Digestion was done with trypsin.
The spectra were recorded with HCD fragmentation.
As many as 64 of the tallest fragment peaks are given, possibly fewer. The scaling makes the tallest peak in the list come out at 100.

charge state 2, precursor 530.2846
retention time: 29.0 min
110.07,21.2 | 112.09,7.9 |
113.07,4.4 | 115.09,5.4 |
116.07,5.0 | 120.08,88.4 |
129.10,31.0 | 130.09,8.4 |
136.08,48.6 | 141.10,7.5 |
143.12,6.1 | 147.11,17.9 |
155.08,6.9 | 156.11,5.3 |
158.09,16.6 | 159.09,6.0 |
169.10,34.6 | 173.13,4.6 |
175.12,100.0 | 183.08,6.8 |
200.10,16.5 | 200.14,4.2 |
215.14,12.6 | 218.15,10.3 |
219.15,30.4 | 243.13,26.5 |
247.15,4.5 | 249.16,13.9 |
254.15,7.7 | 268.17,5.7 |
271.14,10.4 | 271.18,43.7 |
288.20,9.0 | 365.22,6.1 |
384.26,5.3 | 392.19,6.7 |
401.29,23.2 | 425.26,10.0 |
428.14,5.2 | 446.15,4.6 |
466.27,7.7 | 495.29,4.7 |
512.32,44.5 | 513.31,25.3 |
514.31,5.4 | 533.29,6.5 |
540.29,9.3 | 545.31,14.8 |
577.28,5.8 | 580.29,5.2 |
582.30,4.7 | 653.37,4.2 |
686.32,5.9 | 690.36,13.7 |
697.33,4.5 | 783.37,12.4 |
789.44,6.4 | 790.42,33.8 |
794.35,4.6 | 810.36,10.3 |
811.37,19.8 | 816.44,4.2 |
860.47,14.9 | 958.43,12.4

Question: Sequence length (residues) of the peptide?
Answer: A total of 10 residues.

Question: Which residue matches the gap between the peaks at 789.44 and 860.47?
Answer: The distance between the peaks is 71.03, which fits the residue mass of alanine (A), 71.04.

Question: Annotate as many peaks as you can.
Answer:
175.12	y1 +R
577.28	y5
690.36	y6 +L
789.44	y7 +V
860.47	y8 +A
200.10	b2 +AQ
271.14	b3 +A
158.09	y1-NH3
183.08	b2-NH3
466.27	b5-NH3
112.09	imm R-NH3

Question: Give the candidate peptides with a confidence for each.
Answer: AQAVLAEMAR - 98%

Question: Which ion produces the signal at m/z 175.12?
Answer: The peak at m/z 175.12 is assigned to y1, which represents the last residue (R), charge 1+.

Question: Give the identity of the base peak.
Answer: Identity of m/z 175.12: y1 - the last residue (R), charge 1+.

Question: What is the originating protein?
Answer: VWFA domain-containing protein (CFC21_095037, A0A9R1LPB3), residues 348 to 357 (shared; other genes: 1).